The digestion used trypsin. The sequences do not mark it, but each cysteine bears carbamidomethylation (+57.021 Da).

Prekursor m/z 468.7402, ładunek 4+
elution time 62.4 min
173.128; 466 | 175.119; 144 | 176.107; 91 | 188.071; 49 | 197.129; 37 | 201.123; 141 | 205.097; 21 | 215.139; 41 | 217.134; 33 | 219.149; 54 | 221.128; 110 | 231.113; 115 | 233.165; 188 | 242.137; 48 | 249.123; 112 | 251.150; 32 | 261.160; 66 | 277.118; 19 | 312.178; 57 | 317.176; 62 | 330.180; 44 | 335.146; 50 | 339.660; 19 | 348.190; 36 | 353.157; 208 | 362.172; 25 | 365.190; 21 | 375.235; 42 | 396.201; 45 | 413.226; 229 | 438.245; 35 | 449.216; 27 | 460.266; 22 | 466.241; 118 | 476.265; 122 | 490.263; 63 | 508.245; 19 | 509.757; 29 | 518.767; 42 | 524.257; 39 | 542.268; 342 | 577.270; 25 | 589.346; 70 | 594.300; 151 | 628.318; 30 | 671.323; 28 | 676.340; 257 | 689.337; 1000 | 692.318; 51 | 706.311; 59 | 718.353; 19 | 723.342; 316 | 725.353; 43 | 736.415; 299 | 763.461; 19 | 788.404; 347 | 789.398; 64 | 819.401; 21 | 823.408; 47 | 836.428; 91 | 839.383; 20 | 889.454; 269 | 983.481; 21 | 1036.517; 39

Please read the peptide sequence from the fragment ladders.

Neutral precursor mass: 1870.932 Da, from m/z 468.7402 at charge 4+.

Start at 19.018 (water plus a proton) and follow the y series from the C-terminus:
y1 175.119: +156.101 = R
y2 312.178: +137.059 = H
y3 413.226: +101.048 = T
y4 542.268: +129.042 = E
y5 689.337: +147.069 = F
y6 788.404: +99.067 = V
y7 889.454: +101.050 = T
y8 1036.517: +147.063 = F
Gap between the last y ion and the whole peptide (MH+): 835.42 = an open gap

We read the b series from the N-terminus, starting from a proton (1.007):
b(n) 353.157: +352.150 = an open gap
b(n) 466.241: +113.084 = L/I
b(n) 594.300: +128.059 = Q
b(n) 723.342: +129.042 = E
b(n) 836.428: +113.086 = L/I

Putting the steps together: [352.150]LQELFTVFETHR. This is not a full sequence. Each L may be isoleucine.

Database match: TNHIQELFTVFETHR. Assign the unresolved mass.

TNH weighs 352.150, for the gap of 352.150.
The whole peptide comes to 1870.933 Da, against 1870.932 measured.

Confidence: confident
Fragment annotation: y1 (175.119) | int. FT-CO (221.128) | int. FT-H2O (231.113) | int. LF-CO (233.165) | int. FT (249.123) | int. HI (251.150) | int. LF (261.160) | int. FE (277.118) | y2 (312.178) | b3-H2O (335.146) | b3 (353.157) | b6²⁺ (362.172) | int. NHI (365.190) | y3-NH3 (396.201) | y3 (413.226) | a4 (438.245) | b4-NH3 (449.216) | b4 (466.241) | y8-H2O²⁺ (509.757) | y8²⁺ (518.767) | y4-H2O (524.257) | y4 (542.268) | b5-NH3 (577.270) | b5 (594.300) | y5-H2O (671.323) | y5 (689.337) | b6-NH3 (706.311) | b6 (723.342) | y6 (788.404) | b7-NH3 (819.401) | b7 (836.428) | y7 (889.454) | y8 (1036.517)
Likely co-fragmented peptide: SIFIIGMR, 2+, precursor 468.77. Ions: b2 (201.123) | b3 (348.190) | y4 (476.265) | y5 (589.346) | y6 (736.415)